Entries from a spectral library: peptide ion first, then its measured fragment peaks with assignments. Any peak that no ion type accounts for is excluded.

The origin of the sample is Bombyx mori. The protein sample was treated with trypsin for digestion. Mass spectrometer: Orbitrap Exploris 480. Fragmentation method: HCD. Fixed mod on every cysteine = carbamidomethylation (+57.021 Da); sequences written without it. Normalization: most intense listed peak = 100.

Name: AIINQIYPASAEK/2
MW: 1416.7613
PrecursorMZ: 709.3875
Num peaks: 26
147.113 26 y1
157.134 62 a2
169.098 14 internal PA
185.129 47 b2
228.135 18 internal IN
243.110 28 internal NQ
256.130 5 internal PAS
276.158 5 y2
298.213 9 b3
327.167 6 internal PASA
347.191 5 y3
356.194 31 internal INQ
412.255 7 b4
434.226 18 y4
456.209 12 internal PASAE
505.264 6 y5
523.289 6 b5-NH3
540.316 7 b5
584.304 7 y6-H2O
602.316 100 y6
747.368 7 y7-H2O
765.380 79 y7
878.465 34 y8
989.499 22 y9-NH3
1006.525 10 y9
1120.566 21 y10
P(correct): 0.99

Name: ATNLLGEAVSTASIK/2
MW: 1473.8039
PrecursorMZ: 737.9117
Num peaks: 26
155.082 9 b2-H2O
173.093 7 b2
200.140 18 internal NL-CO
216.099 9 internal TN
228.135 11 internal NL
258.109 4 internal GEA
259.141 7 a3
260.197 9 y2
269.125 30 b3-H2O
287.136 51 b3
329.185 8 internal TNL
347.230 10 y3
372.225 24 a4
400.220 31 b4
418.267 7 y4
485.312 4 a5
513.305 5 b5
519.317 7 y5
606.348 21 y6
705.419 12 y7
776.455 19 y8
905.499 14 y9
944.505 7 y10-H2O
962.518 100 y10
1075.603 47 y11
1188.689 7 y12
P(correct): 0.99

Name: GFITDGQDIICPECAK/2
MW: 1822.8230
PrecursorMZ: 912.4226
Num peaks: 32
177.103 36 a2
187.144 7 internal IT-CO
205.098 35 b2
215.139 19 internal IT
218.150 8 y2
301.115 8 internal DGQ
318.182 19 b3
378.182 24 y3
387.134 13 internal CPE
401.222 5 b4-H2O
402.164 6 internal TDGQ
416.142 8 internal DGQD
419.230 15 b4
458.171 7 internal PECA
487.224 7 y8-NH3^2
507.222 5 y4
586.263 5 y5-H2O
604.277 100 y5
746.294 7 y6-H2O
747.276 12 y6-NH3
753.834 7 y13^2
764.309 80 y6
877.395 47 y7
929.431 4 b9-H2O
990.479 17 y8
1105.506 24 y9
1233.561 7 y10
1290.582 15 y11
1388.580 4 y12-NH3
1405.614 27 y12
1488.649 4 y13-H2O
1506.663 23 y13
P(correct): 0.99

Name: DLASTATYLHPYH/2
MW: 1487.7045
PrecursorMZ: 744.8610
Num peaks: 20
156.077 36 y1
201.124 100 a2
229.119 70 b2
272.161 24 a3
300.156 24 b3
319.141 11 y2
369.181 5 b4-H2O
398.183 6 y3-H2O
416.194 44 y3
470.228 5 b5-H2O
535.242 14 y4-H2O
553.250 11 y4
666.337 7 y5
687.344 7 y12^2
829.399 11 y6
930.449 20 y7
1001.491 17 y8
1102.535 13 y9
1189.570 18 y10
1260.595 9 y11
P(correct): 0.99

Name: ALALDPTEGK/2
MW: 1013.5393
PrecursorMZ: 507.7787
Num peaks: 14
129.103 56 y1-H2O
130.087 13 y1-NH3
147.113 24 y1
157.134 100 a2
185.129 59 b2
204.135 10 y2
256.167 18 b3
333.177 8 y3
434.226 6 y4
513.266 8 y5-H2O
531.279 75 y5
646.306 23 y6
759.392 15 y7
830.427 36 y8
P(correct): 0.99